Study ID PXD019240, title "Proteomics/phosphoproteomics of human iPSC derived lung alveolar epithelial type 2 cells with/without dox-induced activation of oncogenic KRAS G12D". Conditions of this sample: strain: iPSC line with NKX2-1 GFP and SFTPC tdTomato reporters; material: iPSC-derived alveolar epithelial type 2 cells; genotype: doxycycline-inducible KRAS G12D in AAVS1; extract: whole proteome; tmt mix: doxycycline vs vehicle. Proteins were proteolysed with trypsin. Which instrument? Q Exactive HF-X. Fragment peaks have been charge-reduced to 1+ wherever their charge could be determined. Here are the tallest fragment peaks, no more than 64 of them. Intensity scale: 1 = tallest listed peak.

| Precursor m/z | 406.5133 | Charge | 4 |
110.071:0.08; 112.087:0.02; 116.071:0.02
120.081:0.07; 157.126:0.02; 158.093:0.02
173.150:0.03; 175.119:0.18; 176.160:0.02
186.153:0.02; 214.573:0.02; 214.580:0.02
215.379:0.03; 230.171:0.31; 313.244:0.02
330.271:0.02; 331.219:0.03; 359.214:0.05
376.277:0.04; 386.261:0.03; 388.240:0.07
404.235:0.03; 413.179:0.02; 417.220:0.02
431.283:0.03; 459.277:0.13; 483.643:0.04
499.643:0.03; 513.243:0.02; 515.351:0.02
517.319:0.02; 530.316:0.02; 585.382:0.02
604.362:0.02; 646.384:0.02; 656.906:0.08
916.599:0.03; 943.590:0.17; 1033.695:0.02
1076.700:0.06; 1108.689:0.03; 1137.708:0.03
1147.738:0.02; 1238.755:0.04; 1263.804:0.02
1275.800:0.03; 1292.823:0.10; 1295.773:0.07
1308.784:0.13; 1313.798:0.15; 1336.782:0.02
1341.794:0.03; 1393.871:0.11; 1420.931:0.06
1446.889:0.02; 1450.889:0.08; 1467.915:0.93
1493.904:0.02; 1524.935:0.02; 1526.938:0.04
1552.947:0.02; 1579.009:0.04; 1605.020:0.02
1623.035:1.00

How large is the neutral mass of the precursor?
Take the m/z, subtract 1.00728, multiply what remains by 4, and you get 1622.024 Da.

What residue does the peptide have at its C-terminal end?
Arginine, i.e. R.

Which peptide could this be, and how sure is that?
1. (+229.16)-TGAAGK(+229.16)FK(+229.16)R | confident

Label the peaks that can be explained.
immonium R-NH3 = 112.087, immonium F = 120.081, y1-NH3 = 158.093, y1 = 175.119, tag ion = 230.171, b1 = 331.219, b2 = 388.240, a3 = 431.283, b3 = 459.277, b8+++ = 483.643, y2-NH3 = 515.351, b4 = 530.316, y5-NH3 = 1076.700, y6-NH3 = 1147.738, y8-NH3 = 1275.800, y8 = 1292.823, p = 1623.035

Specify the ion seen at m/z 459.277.
The peak at m/z 459.277 is the ion b3, which here means the first 3 residues (TGA), charge 1+.

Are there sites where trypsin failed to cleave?
2 altogether: after K6 and K8.

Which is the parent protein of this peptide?
Flap endonuclease 1 (FEN1, P39748), residues 370 to 378.

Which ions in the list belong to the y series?
y1 and y8.